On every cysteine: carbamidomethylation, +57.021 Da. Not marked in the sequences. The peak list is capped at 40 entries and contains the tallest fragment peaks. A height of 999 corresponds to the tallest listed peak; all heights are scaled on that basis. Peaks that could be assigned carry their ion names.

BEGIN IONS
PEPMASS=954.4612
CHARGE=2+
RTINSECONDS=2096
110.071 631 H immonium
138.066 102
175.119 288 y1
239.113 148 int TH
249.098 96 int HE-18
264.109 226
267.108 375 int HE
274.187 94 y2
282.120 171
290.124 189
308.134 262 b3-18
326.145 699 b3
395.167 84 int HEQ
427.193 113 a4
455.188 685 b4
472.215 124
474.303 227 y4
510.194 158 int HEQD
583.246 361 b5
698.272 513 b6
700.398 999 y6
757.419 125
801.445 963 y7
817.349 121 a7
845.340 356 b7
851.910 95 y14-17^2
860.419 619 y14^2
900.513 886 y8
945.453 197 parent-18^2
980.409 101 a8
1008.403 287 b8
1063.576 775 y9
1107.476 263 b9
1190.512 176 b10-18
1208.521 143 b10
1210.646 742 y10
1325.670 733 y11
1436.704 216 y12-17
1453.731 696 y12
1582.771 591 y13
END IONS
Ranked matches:
1. STHEQDFYVTPETVVR (0.99)
Modified residues: none | Calculated mass: 1906.9061 Da | Precursor mass error: +0.9 ppm | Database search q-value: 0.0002 | Measured neutral mass: 1906.908 Da | Residues whose order the peaks leave open: S1-T2, P11-E12, T13-V14

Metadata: The sample was digested using trypsin. Spectrometer: Q Exactive HF-X.